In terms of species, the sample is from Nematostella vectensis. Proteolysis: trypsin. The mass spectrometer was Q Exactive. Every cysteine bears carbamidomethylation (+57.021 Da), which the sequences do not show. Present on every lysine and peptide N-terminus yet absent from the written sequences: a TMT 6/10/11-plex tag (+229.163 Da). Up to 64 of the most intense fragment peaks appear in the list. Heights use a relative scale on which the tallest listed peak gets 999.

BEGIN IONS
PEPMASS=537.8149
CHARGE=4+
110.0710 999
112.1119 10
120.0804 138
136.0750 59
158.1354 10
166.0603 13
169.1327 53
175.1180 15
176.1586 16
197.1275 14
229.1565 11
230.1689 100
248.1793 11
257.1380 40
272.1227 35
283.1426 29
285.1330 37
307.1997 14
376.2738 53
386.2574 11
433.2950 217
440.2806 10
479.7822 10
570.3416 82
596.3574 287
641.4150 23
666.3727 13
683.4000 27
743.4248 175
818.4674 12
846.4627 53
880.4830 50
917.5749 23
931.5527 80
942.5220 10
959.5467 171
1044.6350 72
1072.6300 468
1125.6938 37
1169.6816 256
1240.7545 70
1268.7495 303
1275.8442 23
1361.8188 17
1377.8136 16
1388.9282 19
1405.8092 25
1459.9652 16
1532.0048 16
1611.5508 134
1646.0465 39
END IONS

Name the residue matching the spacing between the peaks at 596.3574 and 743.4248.
A difference of 147.0674 is observed; it matches phenylalanine (F), residue mass 147.0684.

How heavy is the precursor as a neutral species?
By the relation M = (m/z − 1.00728) × 4, M is 2147.230 Da.

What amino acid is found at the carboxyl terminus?
K (lysine).

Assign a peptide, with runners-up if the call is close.
#1 ARPEYLIPVHFYGK (confident, 99%)

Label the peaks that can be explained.
ion	m/z
H immonium	110.0710
F immonium	120.0804
Y immonium	136.0750
int PV-CO	169.1327
int PV	197.1275
b2++	229.1565
cleaved tag	230.1689
int HF-CO	257.1380
int HF	285.1330
y1	376.2738
y2	433.2950
b2-NH3	440.2806
y3	596.3574
b4-NH3	666.3727
b4	683.4000
y4	743.4248
a5	818.4674
b5	846.4627
y5	880.4830
a6	931.5527
b6-NH3	942.5220
b6	959.5467
a7	1044.6350
b7	1072.6300
b8	1169.6816
a9	1240.7545
b9	1268.7495
a10	1377.8136
b10	1405.8092

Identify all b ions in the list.
b2, b4, b5, b6, b7, b8, b9 and b10.

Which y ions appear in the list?
y1, y2, y3, y4 and y5.